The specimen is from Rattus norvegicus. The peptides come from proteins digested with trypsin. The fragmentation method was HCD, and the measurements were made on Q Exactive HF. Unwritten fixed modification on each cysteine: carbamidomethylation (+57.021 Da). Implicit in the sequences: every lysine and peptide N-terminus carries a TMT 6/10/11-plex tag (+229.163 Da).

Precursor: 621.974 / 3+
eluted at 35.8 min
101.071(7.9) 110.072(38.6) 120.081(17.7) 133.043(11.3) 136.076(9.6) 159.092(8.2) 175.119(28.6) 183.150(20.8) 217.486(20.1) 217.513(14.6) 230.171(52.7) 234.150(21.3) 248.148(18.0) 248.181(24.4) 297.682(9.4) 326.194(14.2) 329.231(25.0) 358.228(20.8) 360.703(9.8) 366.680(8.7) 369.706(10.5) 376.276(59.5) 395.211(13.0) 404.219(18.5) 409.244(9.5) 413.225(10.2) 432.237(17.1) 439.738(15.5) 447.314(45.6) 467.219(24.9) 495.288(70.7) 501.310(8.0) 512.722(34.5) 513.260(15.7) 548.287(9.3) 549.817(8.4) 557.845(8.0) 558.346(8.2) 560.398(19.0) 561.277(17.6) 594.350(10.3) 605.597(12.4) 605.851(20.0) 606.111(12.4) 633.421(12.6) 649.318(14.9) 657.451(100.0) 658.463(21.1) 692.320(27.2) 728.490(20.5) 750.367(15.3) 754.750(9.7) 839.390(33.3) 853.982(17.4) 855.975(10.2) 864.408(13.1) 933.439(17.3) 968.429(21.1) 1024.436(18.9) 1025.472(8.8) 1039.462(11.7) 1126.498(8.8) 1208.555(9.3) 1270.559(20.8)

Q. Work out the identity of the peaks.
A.
y1 175.119
y3 432.237
y4 561.277
y5 692.320
y6 839.390
y7 968.429
y8 1039.462
y9 1126.498
y11 1270.559
b1 358.228
b2 495.288
b2^2+ 248.148
b3 594.350
b3^2+ 297.682
b4^2+ 326.194
b5^2+ 369.706
b6^2+ 413.225
b8^2+ 513.260
b5-H2O^2+ 360.703
b6-H2O^2+ 404.219
b7-H2O^2+ 439.738
imm(Q) 101.071
imm(H) 110.072
imm(F) 120.081
imm(W) 159.092
whole tag 230.171

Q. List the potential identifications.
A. QHVGSSAEFMEAWR, 99%

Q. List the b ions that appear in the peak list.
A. b1, b2, b3, b4, b5, b6 and b8.

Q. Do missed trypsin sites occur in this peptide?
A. The peptide contains none.

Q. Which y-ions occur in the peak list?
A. y1, y3, y4, y5, y6, y7, y8, y9 and y11.